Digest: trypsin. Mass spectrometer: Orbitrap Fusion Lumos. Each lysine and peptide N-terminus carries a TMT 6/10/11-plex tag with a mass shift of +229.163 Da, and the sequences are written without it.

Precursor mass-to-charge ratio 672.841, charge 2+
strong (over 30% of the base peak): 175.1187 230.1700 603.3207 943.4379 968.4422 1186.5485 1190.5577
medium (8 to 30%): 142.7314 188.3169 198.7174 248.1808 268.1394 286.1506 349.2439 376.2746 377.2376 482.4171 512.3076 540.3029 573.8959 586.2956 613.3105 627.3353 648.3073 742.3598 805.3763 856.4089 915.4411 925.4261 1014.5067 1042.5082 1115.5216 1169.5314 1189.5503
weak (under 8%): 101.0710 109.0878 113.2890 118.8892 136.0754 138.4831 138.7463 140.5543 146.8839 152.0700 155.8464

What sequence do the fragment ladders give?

The neutral mass calculated from the precursor m/z 672.841 and charge 2+ is 1343.667 Da.

Reading the y ions from the C-terminus, with water plus a proton (19.018) as the start:
y1 175.1187: +156.1009 = R
y 603.3207: +428.2020 = unidentified residues
y 805.3763: +202.0556 = a gap consistent with D + S
y 968.4422: +163.0659 = Y
Last y ion to whole peptide (MH+): 376.23 = F with the terminal +229.16

b-ion series, N-terminus onward, starting at 1.007 (a proton):
b1 377.2376: +376.2303 = F with the terminal +229.16
b2 540.3029: +163.0653 = Y
b3 627.3353: +87.0324 = S
b4 742.3598: +115.0245 = D
b5 856.4089: +114.0491 = N
b6 943.4379: +87.0290 = S
b7 1042.5082: +99.0703 = V
Remainder from the last b ion to MH+ minus water: 284.16 = a gap consistent with Q + R

Across the two ladders, b 1042.5082 to the complement of y 175.1187: 128.06 = Q

Peptide: FYSDNSVQR | calculated mass: 1343.667 Da.

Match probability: 0.99
Assignments:
immonium Q: 101.0710
immonium Y: 136.0754
y1: 175.1187
whole tag: 230.1700
y2-NH3: 286.1506
a1: 349.2439
b1: 377.2376
a2: 512.3076
b2: 540.3029
y5-NH3: 586.2956
y5: 603.3207
b3: 627.3353
b4: 742.3598
y7: 805.3763
b5: 856.4089
a6: 915.4411
b6-H2O: 925.4261
b6: 943.4379
y8: 968.4422
a7: 1014.5067
b7: 1042.5082